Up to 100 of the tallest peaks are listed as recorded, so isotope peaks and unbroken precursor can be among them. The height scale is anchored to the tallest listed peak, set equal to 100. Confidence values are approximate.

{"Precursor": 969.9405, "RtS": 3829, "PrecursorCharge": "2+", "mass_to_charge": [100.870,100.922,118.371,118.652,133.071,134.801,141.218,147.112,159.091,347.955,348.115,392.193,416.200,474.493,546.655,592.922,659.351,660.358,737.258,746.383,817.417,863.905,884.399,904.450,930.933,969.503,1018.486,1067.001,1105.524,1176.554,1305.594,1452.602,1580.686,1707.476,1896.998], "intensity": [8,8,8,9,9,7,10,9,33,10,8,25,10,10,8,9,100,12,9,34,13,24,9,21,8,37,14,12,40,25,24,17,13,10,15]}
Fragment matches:
147.112 → y1
159.091 → immonium W
392.193 → y4
659.351 → y7
660.358 → y7 M+1
746.383 → y8
817.417 → y9
904.450 → y10
1018.486 → y11
1105.524 → y12
1176.554 → y13
1305.594 → y14
1580.686 → y17
Interpretation: ATWGAM(ox)EASNSASPGLGGMK
How sure: 0.99
Chemical formula: C80H127N23O29S2 | Precursor mass error: +2.7 ppm | Matched intensity: 59% | Bond coverage: 11 of 19 | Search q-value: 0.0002

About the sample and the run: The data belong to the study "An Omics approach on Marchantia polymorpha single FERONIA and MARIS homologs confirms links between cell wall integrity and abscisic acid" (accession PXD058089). The material is from Marchantia polymorpha. Thalli with rhizoids ground, urea/DTT extraction, chloroform-methanol precipitation, trypsin digest; pooled library SCX StageTip fractionation; EASY-nLC 1200 C18 nanoLC, Q Exactive Plus, data-dependent Top15 HCD. Sample details: run type: fraction series; material: thallus with rhizoids; pooled conditions: Tak-1, Tak-2, Mpfer-1, Mpmri-1; extract: strong cation exchange fractionation; fraction: SCX fraction 6. Proteins were proteolysed with trypsin. Precursors were fragmented using HCD; instrument: Q Exactive Plus.